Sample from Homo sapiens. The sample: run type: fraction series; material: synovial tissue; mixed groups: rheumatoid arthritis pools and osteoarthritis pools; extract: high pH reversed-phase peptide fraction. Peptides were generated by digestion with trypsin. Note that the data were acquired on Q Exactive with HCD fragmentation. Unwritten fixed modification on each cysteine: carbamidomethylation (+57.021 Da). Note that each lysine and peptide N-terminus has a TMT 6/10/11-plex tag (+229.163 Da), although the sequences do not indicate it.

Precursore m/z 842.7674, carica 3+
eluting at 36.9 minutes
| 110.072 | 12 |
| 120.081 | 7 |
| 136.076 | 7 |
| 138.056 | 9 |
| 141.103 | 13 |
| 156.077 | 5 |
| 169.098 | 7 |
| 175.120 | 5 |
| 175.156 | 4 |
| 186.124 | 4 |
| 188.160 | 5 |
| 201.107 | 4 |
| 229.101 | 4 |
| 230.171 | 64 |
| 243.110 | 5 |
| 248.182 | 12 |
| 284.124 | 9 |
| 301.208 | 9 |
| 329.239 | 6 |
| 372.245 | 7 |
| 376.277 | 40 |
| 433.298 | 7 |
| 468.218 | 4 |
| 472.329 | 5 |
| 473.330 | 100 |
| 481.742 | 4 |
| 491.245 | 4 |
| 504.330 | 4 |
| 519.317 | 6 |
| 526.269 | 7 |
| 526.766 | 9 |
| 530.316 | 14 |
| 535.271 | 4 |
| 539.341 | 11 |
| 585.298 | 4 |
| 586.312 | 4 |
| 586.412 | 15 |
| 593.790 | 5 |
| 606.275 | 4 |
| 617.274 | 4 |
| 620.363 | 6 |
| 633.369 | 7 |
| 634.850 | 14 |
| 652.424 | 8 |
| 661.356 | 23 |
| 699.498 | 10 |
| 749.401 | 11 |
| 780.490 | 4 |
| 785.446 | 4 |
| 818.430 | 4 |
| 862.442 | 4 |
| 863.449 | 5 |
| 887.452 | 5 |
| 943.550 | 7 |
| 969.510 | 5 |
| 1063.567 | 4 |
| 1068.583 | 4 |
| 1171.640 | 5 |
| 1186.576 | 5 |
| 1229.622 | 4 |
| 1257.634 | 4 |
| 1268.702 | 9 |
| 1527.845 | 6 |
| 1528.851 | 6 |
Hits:
1. ATQMPEGGQGAPPMYQLYK picked at isotope +1	good, 90%
PTMs: only the fixed ones | Formula: C107[13C]8H179N25[15N]2O32S2 | Calculated mass: 2524.2860 Da | Cleavages seen: 12 of 18 | Protein: DNA-dependent protein kinase catalytic subunit (PRKDC, P78527) | Position in protein: 945-963 | Taxon: Homo sapiens | Order taken from the database: T2-Q3, P5-E6, G7-G10, P13-M14
Annotation:
| m/z | ion |
|---|---|
| 136.076 | imm(Y) |
| 230.171 | cleaved tag |
| 243.110 | GGQ internal |
| 284.124 | PEG internal |
| 301.208 | b1 |
| 376.277 | y1 |
| 530.316 | b3 |
| 539.341 | y2 |
| 617.274 | PPMYQ internal |
| 634.850 | y8^2 |
| 652.424 | y3 |
| 661.356 | b4 |
| 780.490 | y4 |
| 887.452 | b6 |
| 943.550 | y5 |
| 1171.640 | y7 |
| 1186.576 | b10 |
| 1268.702 | y8 |